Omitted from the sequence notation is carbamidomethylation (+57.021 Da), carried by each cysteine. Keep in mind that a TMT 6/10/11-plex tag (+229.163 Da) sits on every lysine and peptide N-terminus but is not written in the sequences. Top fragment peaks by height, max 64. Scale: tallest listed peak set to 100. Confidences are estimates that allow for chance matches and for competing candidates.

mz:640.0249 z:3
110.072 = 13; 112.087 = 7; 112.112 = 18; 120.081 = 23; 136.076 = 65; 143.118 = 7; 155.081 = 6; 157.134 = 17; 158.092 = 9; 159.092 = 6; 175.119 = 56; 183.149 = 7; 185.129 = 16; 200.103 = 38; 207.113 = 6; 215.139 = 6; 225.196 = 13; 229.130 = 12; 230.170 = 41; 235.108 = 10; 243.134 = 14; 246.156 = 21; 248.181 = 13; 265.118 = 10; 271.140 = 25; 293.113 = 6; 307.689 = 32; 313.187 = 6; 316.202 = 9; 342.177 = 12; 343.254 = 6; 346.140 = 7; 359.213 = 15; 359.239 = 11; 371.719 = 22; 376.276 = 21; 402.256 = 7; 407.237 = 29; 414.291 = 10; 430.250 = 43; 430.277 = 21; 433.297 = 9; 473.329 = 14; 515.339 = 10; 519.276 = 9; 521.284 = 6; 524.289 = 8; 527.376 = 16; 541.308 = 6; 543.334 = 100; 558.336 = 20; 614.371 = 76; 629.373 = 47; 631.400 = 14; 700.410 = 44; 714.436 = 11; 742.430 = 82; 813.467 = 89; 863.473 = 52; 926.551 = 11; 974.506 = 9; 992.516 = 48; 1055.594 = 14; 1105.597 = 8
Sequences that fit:
- EAIAQAIEYAAQAIAR | secure, 99%
PTMs: only the fixed ones; Molecular formula: C82[13C]4H141N22[15N]O26; Monoisotopic mass: 1917.0523 Da; Error: +0.3 ppm; Explained intensity: 78%; Bond coverage: 15 of 15; Protein's organism: Synechococcus elongatus
Matched peaks: 543.334: b3 | 813.467: b6 | 742.430: b5 | 614.371: b4 | 136.076: imm. Y | 175.119: y1 | 863.473: y8 | 992.516: y9 | 629.373: y6 | 700.410: y7 | 430.250: b2 | 230.170: intact tag | 200.103: int(AQ) | 271.140: int(AQA) | 430.277: y4 | 246.156: y2 | 558.336: y5 | 157.134: int(AI-CO) | 185.129: int(AI) | 359.213: b1 | 1055.594: b8 | 243.134: int(IE) | 342.177: int(AAQA) | 229.130: y2-NH3 | 359.239: y3 | 926.551: b7 | 714.436: a5 | 235.108: int(YA) | 515.339: a3 | 265.118: int(EY-CO) | 974.506: y9-H2O | 158.092: y1-NH3 | 1105.597: y10 | 112.087: imm. R-NH3 | 402.256: a2 | 293.113: int(EY) | 207.113: int(YA-CO) | 541.308: y5-NH3 | 313.187: int(IAQ) | 215.139: int(IE-CO)

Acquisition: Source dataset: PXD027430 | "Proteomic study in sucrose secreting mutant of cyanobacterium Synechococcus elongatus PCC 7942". organism=Synechococcus elongatus PCC 7942 = FACHB-805. Protein pellets digested with trypsin in ammonium bicarbonate/trifluoroethanol after TCEP/iodoacetamide; C18 StageTip cleanup; TMT labelling, pooled, SepPak cleanup; nanoLC C18 125 min gradient; Q Exactive HF-X, top-10 HCD. The protease used was trypsin.